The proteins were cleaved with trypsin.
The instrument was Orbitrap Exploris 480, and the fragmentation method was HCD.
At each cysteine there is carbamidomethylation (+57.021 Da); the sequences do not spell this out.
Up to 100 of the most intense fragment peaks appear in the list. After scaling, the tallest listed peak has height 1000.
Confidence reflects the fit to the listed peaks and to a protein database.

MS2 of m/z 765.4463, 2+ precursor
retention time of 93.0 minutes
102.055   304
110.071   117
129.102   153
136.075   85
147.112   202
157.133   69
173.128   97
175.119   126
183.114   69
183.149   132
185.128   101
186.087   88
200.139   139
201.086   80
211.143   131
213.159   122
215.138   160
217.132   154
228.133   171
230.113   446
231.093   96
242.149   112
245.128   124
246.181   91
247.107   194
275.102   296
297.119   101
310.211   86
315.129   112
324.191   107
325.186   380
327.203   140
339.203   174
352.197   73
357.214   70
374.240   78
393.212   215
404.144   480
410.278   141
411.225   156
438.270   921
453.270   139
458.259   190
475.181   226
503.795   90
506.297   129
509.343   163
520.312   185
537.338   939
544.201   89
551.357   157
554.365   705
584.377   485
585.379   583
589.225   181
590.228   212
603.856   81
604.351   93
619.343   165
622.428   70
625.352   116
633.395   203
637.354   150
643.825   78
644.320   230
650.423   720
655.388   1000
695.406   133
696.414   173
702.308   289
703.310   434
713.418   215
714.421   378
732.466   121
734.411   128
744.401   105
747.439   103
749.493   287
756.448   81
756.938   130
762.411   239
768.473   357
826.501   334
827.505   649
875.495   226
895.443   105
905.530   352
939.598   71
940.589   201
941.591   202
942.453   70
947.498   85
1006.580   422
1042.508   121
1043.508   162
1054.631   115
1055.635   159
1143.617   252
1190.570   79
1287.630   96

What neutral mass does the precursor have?
1528.878 Da, the result of (m/z minus 1.00728) times 2.

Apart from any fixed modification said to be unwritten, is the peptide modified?
Yes, it has cyclisation to pyroglutamate on the N-terminus.

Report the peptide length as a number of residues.
The peptide has 14 residues.

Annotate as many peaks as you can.
175.12 = y1 +R, 655.39 = y6, 768.47 = y7 +L, 905.53 = y8 +H, 453.27 = y8++, 1006.58 = y9 +T, 503.80 = y9++, 603.86 = y11++ +SI, 324.19 = b3 +(pyro)-QVI, 411.23 = b4 +S, 625.35 = b6 +IT, 762.41 = b7 +H, 875.50 = b8 +L, 393.21 = b4-H2O, 506.30 = b5-H2O, 744.40 = b7-H2O, 183.11 = a2, 756.45 = parent-H2O++, 756.94 = parent-NH3++, 110.07 = immonium H

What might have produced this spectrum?
(pyro)-QVISITHLPQIAAR (confidence 99%)